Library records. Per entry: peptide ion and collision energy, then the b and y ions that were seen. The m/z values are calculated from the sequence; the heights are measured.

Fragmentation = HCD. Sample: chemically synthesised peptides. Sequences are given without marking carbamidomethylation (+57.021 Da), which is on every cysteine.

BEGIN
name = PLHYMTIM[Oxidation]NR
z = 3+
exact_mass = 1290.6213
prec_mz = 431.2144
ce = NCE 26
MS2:
{175.119, 0.09} y1
{218.602, 0.02} y3 2+
{256.137, 0.13} b4 2+
{275.144, 0.11} y4 2+
{289.162, 0.20} y2
{321.657, 0.13} b5 2+
{325.668, 0.06} y5 2+
{348.203, 0.34} b3
{428.723, 0.03} b7 2+
{436.197, 1.00} y3
{511.266, 0.47} b4
{541.250, 0.07} y8 2+
{549.281, 0.43} y4
{597.792, 0.10} y9 2+
{642.307, 0.17} b5
{650.329, 0.64} y5
{743.354, 0.37} b6
{781.370, 0.10} y6
{856.439, 0.02} b7
{944.433, 0.07} y7
END

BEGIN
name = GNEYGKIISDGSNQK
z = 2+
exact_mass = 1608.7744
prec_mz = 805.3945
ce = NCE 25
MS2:
{147.113, 0.11} y1
{172.072, 0.11} b2
{275.171, 0.04} y2
{301.114, 0.42} b3
{389.214, 0.11} y3
{464.178, 0.19} b4
{476.246, 0.04} y4
{521.199, 0.15} b5
{533.268, 0.76} y5
{545.299, 0.06} y10 2+
{573.809, 0.09} y11 2+
{648.295, 0.18} y6
{649.294, 0.25} b6
{655.341, 0.61} y12 2+
{719.862, 0.24} y13 2+
{732.342, 0.11} b14 2+
{735.327, 0.86} y7
{762.378, 0.65} b7
{848.411, 1.00} y8
{875.462, 0.55} b8
{961.495, 0.91} y9
{962.494, 0.21} b9
{1077.521, 0.51} b10
{1089.590, 0.13} y10
{1146.611, 0.46} y11
{1221.575, 0.06} b12
{1309.675, 0.15} y12
{1335.618, 0.07} b13
{1463.676, 0.06} b14
END

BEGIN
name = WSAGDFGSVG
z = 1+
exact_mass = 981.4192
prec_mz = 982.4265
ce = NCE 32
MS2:
{175.108, 0.12} y2
{262.140, 0.07} y3
{274.119, 0.82} b2
{319.161, 0.05} y4
{345.156, 0.12} b3
{402.177, 0.16} b4
{466.230, 0.14} y5
{517.204, 1.00} b5
{581.257, 0.01} y6
{638.278, 0.02} y7
{664.273, 0.19} b6
{709.315, 0.04} y8
{721.294, 0.16} b7
{796.347, 0.02} y9
{808.326, 0.10} b8
{907.394, 0.06} b9
END

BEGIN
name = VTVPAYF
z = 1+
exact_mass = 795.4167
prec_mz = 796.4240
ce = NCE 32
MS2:
{166.086, 0.06} y1
{201.123, 0.09} b2
{300.192, 0.03} b3
{329.150, 1.00} y2
{397.245, 0.02} b4
{400.187, 0.06} y3
{468.282, 0.02} b5
{497.239, 0.94} y4
{596.308, 0.07} y5
END

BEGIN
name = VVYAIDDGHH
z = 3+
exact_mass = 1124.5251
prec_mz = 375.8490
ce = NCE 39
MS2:
{147.071, 0.02} y2 2+
{156.077, 1.00} y1
{175.582, 0.02} y3 2+
{199.144, 0.30} b2
{293.136, 0.07} y2
{350.157, 0.13} y3
{362.207, 0.10} b3
{433.245, 0.02} b4
{465.184, 0.11} y4
{580.211, 0.13} y5
{693.295, 0.04} y6
{764.332, 0.03} y7
END

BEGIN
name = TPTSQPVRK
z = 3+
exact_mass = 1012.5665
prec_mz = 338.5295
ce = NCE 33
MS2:
{147.113, 0.23} y1
{199.108, 0.20} b2
{250.171, 0.12} y4 2+
{303.214, 0.15} y2
{402.282, 0.14} y3
{499.335, 1.00} y4
{627.394, 0.12} y5
{714.426, 0.27} y6
{815.473, 0.28} y7
END

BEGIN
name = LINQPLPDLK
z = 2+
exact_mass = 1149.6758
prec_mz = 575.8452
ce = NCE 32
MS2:
{147.113, 0.07} y1
{227.175, 0.32} b2
{260.197, 0.29} y2
{341.218, 0.14} b3
{341.710, 0.02} y6 2+
{375.224, 0.03} y3
{462.761, 0.02} y8 2+
{469.277, 0.06} b4
{472.277, 0.68} y4
{566.330, 0.02} b5
{585.361, 0.06} y5
{679.414, 0.01} b6
{682.413, 1.00} y6
{810.472, 0.02} y7
{924.515, 0.37} y8
END

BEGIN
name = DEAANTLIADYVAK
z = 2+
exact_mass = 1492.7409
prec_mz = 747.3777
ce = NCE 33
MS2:
{147.113, 0.14} y1
{218.150, 0.28} y2
{245.077, 1.00} b2
{316.114, 0.70} b3
{317.218, 0.15} y3
{387.151, 0.13} b4
{480.282, 0.18} y4
{501.194, 0.01} b5
{595.309, 0.12} y5
{602.242, 0.05} b6
{666.346, 0.34} y6
{715.326, 0.02} b7
{779.430, 0.35} y7
{892.514, 0.18} y8
{993.562, 0.13} y9
{1107.604, 0.14} y10
{1178.642, 0.08} y11
{1249.679, 0.03} y12
END